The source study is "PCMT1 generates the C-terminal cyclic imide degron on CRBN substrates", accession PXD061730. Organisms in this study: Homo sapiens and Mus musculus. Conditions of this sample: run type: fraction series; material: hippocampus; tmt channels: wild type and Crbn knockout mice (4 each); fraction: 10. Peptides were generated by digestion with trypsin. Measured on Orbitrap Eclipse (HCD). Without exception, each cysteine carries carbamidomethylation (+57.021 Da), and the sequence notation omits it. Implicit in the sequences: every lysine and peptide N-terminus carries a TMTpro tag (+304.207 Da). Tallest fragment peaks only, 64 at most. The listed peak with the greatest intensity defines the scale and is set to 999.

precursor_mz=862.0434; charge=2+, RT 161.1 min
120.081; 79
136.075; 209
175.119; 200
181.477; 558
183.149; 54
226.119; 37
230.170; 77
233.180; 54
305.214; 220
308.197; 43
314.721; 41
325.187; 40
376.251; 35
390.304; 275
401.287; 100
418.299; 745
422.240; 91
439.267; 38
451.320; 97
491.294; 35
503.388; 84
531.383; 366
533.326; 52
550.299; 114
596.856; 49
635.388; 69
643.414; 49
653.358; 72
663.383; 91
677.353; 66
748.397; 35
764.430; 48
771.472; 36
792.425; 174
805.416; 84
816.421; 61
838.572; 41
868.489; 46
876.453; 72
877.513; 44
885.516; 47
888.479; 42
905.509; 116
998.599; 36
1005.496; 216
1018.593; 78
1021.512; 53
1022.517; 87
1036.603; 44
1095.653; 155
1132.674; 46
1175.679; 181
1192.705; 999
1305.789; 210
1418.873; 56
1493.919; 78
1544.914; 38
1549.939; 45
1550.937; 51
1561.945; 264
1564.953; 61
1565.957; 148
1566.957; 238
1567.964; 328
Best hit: LIPPLNQLELLR
Conf.: high, 99%
Formula: C74[13C]7H140N18[15N]2O20
Error: -0.3 ppm
Backbone bonds with an ion: 9 of 11
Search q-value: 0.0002
Neutral mass: 1722.072 Da
Annotated peaks: 175.119 is y1, 305.214 is intact tag, 308.197 is int IPP, 325.187 is int PLN, 390.304 is a1, 401.287 is y3, 418.299 is b1, 422.240 is int PPLN, 491.294 is y8-17^2, 503.388 is a2, 531.383 is b2, 550.299 is int PPLNQ, 596.856 is y10^2, 643.414 is y5, 663.383 is int PPLNQL, 771.472 is y6, 838.572 is b5, 868.489 is y7-17, 885.516 is y7, 998.599 is y8, 1095.653 is y9, 1175.679 is y10-17, 1192.705 is y10, 1305.789 is y11